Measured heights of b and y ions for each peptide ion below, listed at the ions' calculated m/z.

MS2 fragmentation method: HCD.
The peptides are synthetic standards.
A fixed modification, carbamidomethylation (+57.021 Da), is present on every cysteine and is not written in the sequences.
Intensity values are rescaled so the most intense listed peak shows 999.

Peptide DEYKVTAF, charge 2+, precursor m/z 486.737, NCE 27
166.086	999	y1+
237.123	230	y2+
245.077	446	b2+
338.171	33	y3+
364.703	13	y6++
368.679	14	b6++
404.198	14	b7++
408.140	56	b3+
437.239	36	y4+
536.235	37	b4+
565.334	185	y5+
635.304	108	b5+
728.398	623	y6+
736.351	172	b6+
807.388	229	b7+
857.440	9	y7+

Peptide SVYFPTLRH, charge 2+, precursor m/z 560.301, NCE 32
156.077	72	y1+
187.108	213	b2+
312.185	254	y5++
350.171	210	b3+
385.719	52	y6++
425.262	29	y3+
467.251	13	y7++
497.239	7	b4+
526.310	75	y4+
623.362	999	y5+
770.431	286	y6+
933.494	327	y7+
964.525	17	b8+

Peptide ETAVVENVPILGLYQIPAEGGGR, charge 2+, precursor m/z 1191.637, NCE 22
175.119	19	y1+
232.140	16	y2+
289.162	18	y3+
302.135	40	b3+
346.183	104	y4+
401.203	95	b4+
475.226	30	y5+
500.271	110	b5+
546.263	13	y6+
629.314	62	b6+
643.316	999	y7+
743.357	177	b7+
756.400	131	y8+
770.928	32	y15++
820.462	4	y16++
842.425	667	b8+
884.458	87	y9+
939.478	11	b9+
942.005	15	y18++
991.539	37	y19++
1041.073	9	y20++
1047.522	123	y10+
1052.562	45	b10+
1076.592	8	y21++
1160.606	38	y11+
1165.646	80	b11+
1217.627	213	y12+
1222.668	17	b12+
1330.711	93	y13+
1335.752	41	b13+
1443.795	11	y14+
1498.815	16	b14+
1540.848	671	y15+
1626.874	24	b15+
1639.917	31	y16+
1739.958	100	b16+
1753.960	30	y17+
1883.002	32	y18+
1982.071	9	y19+

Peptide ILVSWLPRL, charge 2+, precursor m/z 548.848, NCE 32
132.102	30	y1+
227.175	722	b2+
288.203	13	y2+
326.244	74	b3+
385.256	230	y3+
413.276	67	b4+
435.763	13	y7++
483.300	13	b8++
498.340	289	y4+
684.419	661	y5+
771.451	987	y6+
870.520	999	y7+
983.604	186	y8+